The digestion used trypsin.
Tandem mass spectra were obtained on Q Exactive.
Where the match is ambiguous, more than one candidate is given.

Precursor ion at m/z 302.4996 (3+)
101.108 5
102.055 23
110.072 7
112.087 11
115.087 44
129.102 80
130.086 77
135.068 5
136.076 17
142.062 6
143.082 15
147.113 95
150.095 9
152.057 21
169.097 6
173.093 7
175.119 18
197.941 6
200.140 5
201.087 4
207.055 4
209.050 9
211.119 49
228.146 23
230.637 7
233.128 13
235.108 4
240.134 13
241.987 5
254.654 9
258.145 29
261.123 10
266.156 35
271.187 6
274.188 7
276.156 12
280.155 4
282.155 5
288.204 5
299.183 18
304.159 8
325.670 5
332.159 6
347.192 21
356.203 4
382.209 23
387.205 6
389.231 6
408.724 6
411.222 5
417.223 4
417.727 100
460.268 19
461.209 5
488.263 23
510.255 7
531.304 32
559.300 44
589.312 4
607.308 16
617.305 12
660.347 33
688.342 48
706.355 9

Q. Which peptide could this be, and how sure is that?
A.
1. AARPYAEK 0.99

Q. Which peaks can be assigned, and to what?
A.
417.73,y7++
147.11,y1
129.10,y1-H2O
130.09,y1-NH3
115.09,a2
559.30,b5
531.30,a5
258.15,y2-H2O
488.26,internal ARPY
382.21,y6++
228.15,internal AR
102.06,immonium E
347.19,y3
299.18,b3
136.08,immonium Y
607.31,y5
143.08,b2
233.13,internal PY-CO
276.16,y2
112.09,immonium R-NH3
261.12,internal PY
150.10,b3++
304.16,y5++
173.09,internal AE-CO
510.26,y4
408.72,y7-H2O++
332.16,internal PYA
271.19,a3
282.16,b3-NH3
101.11,immonium K
280.16,b5++
235.11,internal YA
201.09,internal AE
417.22,internal RPY

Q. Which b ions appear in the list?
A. b2, b3 and b5.

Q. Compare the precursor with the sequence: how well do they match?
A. Theoretical m/z = 302.4995, thus error = +0.3 ppm.

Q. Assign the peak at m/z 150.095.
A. m/z: 150.095 | Ion: b3++ | Description: the first 3 residues (AAR), charge 2+

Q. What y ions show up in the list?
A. y1, y2, y3, y4, y5, y6 and y7.